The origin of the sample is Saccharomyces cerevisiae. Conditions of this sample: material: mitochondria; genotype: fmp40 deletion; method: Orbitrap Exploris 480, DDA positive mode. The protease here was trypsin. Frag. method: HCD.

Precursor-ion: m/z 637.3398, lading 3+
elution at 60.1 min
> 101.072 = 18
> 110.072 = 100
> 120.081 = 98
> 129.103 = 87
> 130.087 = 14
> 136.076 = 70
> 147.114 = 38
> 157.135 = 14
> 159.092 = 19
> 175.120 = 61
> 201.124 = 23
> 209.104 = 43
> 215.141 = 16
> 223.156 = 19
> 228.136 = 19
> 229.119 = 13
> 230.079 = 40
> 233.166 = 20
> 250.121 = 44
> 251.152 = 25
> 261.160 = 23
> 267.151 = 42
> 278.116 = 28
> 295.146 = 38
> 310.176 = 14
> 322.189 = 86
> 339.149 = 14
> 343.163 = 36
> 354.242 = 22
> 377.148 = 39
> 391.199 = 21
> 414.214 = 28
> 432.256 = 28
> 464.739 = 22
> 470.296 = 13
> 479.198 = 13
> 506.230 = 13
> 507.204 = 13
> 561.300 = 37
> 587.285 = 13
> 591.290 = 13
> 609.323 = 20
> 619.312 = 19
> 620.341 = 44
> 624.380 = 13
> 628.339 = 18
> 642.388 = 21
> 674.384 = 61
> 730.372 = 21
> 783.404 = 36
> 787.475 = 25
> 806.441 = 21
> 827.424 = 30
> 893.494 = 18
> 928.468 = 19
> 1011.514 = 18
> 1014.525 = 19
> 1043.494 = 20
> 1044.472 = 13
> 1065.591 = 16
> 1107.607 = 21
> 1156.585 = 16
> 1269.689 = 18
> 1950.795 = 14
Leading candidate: NYLLHLIDTPGHVDFR
Estimated confidence: 99%
Modifications: none; Elemental formula: C88H132N24O24; Precursor error: +6.8 ppm; Explained intensity: 36%; Bonds covered: 9 of 15; Organism: Saccharomyces cerevisiae
Explained peaks: 110.072 is imm. H, 120.081 is imm. F, 322.189 is y2, 136.076 is imm. Y, 175.120 is y1, 250.121 is a2, 827.424 is y7, 414.214 is y7^2, 278.116 is b2, 464.739 is y8^2, 391.199 is b3, 730.372 is y6, 1043.494 is y9, 928.468 is y8, 1156.585 is y10